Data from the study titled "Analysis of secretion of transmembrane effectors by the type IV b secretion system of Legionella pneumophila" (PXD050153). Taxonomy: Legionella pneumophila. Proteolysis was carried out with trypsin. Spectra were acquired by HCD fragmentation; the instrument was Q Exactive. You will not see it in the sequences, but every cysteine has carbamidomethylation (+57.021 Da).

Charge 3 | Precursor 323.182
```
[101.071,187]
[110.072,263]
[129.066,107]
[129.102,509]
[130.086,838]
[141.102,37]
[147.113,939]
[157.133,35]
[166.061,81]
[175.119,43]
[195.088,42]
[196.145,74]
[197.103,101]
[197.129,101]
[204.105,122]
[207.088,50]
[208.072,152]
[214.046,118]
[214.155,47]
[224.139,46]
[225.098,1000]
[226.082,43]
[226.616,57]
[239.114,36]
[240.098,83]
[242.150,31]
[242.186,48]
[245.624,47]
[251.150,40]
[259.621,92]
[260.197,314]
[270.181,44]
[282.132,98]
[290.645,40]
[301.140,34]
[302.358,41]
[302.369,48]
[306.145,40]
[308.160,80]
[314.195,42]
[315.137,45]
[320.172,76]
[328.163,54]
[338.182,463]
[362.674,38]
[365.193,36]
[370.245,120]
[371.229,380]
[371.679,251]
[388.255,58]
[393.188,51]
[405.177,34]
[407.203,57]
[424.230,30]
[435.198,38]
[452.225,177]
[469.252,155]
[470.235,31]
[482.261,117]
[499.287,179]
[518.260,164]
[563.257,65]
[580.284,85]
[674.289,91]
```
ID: SHLNQQIK
Confidence: secure
Also possible: none
PTMs: none | Elemental formula: C41H70N14O13 | Explained intensity: 70% | Residues the ladder does not order: S1-H2
Fragment ions:
ion	m/z
b2	225.10
y1	147.11
y1-NH3	130.09
y1-H2O	129.10
b3	338.18
y3-NH3	371.23
y2	260.20
imm. H	110.07
imm. Q	101.07
y4-NH3	499.29
b4	452.23
y3-H2O	370.25
a2	197.10
b5-NH3^2	282.13
b5	580.28
b3-H2O	320.17
b5-NH3	563.26
y3	388.26
b4^2	226.62
b2-H2O	207.09
y2-H2O	242.19
QI-CO internal	214.16
b5^2	290.65
HL internal	251.15
b4-NH3	435.20
HLN internal	365.19
QI internal	242.15
a4	424.23